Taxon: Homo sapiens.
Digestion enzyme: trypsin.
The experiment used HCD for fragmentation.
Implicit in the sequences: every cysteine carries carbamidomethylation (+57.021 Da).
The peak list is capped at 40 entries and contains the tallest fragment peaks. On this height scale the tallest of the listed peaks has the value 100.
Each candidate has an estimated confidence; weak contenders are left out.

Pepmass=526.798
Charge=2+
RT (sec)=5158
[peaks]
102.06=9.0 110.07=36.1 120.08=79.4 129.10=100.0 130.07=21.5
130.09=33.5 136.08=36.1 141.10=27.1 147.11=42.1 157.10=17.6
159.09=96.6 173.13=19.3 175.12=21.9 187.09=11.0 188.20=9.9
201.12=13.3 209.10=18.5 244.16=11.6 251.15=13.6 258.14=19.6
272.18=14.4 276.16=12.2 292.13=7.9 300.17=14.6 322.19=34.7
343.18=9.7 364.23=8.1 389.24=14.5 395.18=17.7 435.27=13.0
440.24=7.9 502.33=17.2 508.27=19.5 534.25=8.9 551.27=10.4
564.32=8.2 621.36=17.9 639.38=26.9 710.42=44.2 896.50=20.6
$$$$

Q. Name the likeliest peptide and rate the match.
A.
1. (carb)-LWAHLIEK (firm)

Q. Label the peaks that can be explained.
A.
mz,ion
102.06,imm(E)
110.07,imm(H)
129.10,a1
130.09,y1-NH3
147.11,y1
157.10,b1
159.09,imm(W)
209.10,AH internal
251.15,HL internal
258.14,y2-H2O
276.16,y2
322.19,AHL internal
343.18,b2
364.23,HLI internal
389.24,y3
395.18,WAH internal
435.27,AHLI internal
440.24,y7-NH3++
502.33,y4
508.27,WAHL internal
551.27,b4
639.38,y5
710.42,y6
896.50,y7

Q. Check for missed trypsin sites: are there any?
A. It has none.

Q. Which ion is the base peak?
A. m/z 129.10 = a1; the first residue (L), charge 1+, minus CO.

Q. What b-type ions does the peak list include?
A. b1, b2 and b4.